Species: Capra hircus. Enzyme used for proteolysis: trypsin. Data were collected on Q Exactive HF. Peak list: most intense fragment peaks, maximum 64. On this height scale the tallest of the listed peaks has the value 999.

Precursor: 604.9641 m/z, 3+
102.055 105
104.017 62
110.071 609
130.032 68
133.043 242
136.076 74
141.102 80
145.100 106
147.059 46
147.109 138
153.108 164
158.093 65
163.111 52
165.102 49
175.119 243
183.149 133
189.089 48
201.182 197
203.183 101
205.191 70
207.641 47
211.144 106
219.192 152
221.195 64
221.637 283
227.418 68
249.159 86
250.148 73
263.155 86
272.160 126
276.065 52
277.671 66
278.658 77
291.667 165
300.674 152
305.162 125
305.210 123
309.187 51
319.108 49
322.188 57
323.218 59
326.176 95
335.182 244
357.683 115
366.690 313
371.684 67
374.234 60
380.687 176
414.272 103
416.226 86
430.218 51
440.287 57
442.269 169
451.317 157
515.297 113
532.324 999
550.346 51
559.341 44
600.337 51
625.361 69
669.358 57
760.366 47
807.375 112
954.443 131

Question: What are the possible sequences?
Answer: [+304.2054]-HTGC[+57.0215]VFC[+57.0215]DPIFR
Probability correct: 0.99

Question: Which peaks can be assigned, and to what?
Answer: H immonium 110.07 | C(cam) immonium 133.04 | y1-NH3+ 158.09 | y1+ 175.12 | internal PI-CO 183.15 | internal PI 211.14 | b1++ 221.64 | b2-H2O++ 263.16 | b2++ 272.16 | internal C[+57.0215]D 276.07 | b3-H2O++ 291.67 | b3++ 300.67 | y2-NH3+ 305.16 | intact tag 305.21 | y2+ 322.19 | b4-H2O++ 371.68 | b4++ 380.69 | a1+ 414.27 | b5++ 430.22 | b1+ 442.27 | y4-NH3+ 515.30 | y4+ 532.32 | b3+ 600.34 | b4+ 760.37 | y6+ 807.38 | y7+ 954.44